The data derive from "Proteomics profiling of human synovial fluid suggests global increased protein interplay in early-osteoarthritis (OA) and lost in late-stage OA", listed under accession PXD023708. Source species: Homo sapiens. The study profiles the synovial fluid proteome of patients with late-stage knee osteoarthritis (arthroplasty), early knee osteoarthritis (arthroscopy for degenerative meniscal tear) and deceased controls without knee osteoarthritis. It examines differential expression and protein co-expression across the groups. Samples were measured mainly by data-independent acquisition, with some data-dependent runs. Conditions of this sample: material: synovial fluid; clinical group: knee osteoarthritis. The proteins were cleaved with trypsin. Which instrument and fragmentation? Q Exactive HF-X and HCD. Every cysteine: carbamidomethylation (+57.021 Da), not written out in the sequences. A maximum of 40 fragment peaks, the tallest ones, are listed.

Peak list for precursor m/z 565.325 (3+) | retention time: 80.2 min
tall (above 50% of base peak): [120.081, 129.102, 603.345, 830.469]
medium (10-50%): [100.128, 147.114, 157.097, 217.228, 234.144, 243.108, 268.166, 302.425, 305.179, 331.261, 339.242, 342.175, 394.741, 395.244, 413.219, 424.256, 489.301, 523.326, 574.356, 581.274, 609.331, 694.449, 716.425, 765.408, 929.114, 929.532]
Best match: GVGPLVNQVNINALASK
Chance of being right: 0.99
Lower-ranked matches: none in contention
Calculated monoisotopic mass: 1692.9523 Da
Explained intensity: 60%
Bond coverage: 11 of 16
Neutral mass: 1692.953 Da
Cleavage: one end was not made by the enzyme
Stretches of unproven order: G1-V2, G3-L5, N7-Q8, A13-L14
Matched peaks:
y1 +K 147.114
y2 +S 234.144
y3 +A 305.179
y5 +AL 489.301
y6 +N 603.345
y7 +I 716.425
y8 +N 830.469
y9 +V 929.532
b2 +GV 157.097
b5 +GPL 424.256
b6 +V 523.326
a2 129.102
int NQ 243.108
int GPL 268.166
int VNQ 342.175